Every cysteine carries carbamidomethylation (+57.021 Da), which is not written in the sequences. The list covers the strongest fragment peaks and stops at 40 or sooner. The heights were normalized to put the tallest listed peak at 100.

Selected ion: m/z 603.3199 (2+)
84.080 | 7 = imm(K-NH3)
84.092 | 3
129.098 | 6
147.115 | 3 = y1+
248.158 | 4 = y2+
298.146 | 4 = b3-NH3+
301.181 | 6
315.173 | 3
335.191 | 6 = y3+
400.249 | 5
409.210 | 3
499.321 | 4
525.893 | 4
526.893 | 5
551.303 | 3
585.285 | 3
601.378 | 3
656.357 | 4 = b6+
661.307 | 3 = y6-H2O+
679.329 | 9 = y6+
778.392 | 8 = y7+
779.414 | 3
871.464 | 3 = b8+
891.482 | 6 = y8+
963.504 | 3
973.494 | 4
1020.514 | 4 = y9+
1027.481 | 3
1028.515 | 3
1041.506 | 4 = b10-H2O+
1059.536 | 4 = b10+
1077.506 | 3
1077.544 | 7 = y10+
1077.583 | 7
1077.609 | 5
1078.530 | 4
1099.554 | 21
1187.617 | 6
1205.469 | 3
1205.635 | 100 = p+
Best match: KGEIVETNSTK
Reliability: 0.99
Error: -3.9 ppm | Intensity explained: 62% | Order not shown by the fragments: T7-N8

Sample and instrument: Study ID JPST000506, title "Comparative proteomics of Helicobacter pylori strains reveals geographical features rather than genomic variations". Protein digestion was performed with trypsin.